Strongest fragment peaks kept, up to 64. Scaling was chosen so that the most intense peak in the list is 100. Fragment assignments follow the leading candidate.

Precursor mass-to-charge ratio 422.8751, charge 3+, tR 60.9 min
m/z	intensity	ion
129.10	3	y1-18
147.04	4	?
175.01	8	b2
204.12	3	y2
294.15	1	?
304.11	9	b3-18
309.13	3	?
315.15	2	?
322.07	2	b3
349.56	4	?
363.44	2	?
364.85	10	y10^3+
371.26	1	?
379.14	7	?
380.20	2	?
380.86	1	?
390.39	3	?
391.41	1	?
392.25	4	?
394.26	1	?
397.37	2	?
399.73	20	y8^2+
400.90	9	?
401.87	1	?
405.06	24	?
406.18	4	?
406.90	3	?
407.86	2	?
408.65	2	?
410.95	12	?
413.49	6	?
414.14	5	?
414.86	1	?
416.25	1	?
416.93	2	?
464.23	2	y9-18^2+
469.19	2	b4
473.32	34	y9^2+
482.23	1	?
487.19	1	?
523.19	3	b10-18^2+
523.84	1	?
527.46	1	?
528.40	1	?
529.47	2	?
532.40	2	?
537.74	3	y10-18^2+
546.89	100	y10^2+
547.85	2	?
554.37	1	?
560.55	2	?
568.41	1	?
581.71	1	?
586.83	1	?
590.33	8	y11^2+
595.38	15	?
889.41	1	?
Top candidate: SSFFGTLHAN[Deamidated]GK (probable, 95%)
Calculated mass: 1265.6041 Da; Error: -0.5 ppm; Bonds covered: 5 of 11; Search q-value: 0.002; Protein match: Malonate-semialdehyde dehydrogenase (iolA, P42412); Position in protein: 454-465; Measured neutral mass: 1265.603 Da; Order not fixed by the main ion series: G5-N10, G11-K12

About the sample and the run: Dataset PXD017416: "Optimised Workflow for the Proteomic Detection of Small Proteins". The sample was taken from Bacillus subtilis subsp. subtilis str. 168. The sample: strain: 168 trp+; material: cells; extract: Lys-C digest; method: LTQ Orbitrap Elite, CID. Dissociation method: CID. Fragments were measured at unit resolution, so match them within 0.5 m/z.